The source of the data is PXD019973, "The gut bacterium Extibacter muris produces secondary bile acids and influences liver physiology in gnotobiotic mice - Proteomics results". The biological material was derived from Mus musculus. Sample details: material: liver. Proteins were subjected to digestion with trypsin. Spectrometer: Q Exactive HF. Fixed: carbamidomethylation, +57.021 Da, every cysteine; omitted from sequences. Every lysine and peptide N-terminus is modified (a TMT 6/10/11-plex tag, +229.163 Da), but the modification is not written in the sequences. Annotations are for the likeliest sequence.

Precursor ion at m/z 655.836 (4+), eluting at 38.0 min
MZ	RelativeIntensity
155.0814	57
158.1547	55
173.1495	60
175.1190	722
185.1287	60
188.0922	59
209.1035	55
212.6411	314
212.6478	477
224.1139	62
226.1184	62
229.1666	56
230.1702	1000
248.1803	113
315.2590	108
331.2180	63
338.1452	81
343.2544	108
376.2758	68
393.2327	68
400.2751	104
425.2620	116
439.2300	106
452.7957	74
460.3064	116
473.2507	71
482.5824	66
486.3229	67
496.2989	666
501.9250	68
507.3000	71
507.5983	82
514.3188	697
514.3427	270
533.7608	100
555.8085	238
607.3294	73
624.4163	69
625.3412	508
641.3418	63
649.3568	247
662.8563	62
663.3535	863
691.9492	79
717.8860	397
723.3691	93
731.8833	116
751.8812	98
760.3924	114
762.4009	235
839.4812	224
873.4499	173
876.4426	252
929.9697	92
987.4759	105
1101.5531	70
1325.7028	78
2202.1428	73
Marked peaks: 175.12 y1+ +R, 425.26 y3+ +HL, 496.30 y4+ +A, 625.34 y5+ +E, 762.40 y6+ +H, 876.44 y7+ +N, 1101.55 y9+ +PQ, 343.25 b1+ +I, 400.28 b2+ +G, 514.32 b3+ +N, 839.48 b6+ +PLD, 555.81 b8++ +RD, 1325.70 b10+ +TN, 663.35 b10++, 731.88 b11++ +H, 760.39 b12++ +G, 929.97 b15++ +PQN, 607.33 y5-H2O+, 987.48 y8-NH3+, 723.37 b11-NH3++, 751.88 b12-NH3++, 315.26 a1+, 486.32 a3+, 155.08 internal-GP, 209.10 internal-AH, 226.12 internal-PQ, 338.15 internal-HEA, 230.17 whole tag
Suggested sequence: IGNPLDRDTNHGPQNHEAHLR [high, 99%]
Modified residues: only the fixed ones; Molecular formula: C107[13C]4H175N38[15N]O35; Monoisotopic mass: 2619.3217 Da; Species: Mus musculus; Precursor neutral mass: 2619.315 Da; Stretches of unproven order: P4-D6, R7-D8, T9-N10, P13-Q14, H19-L20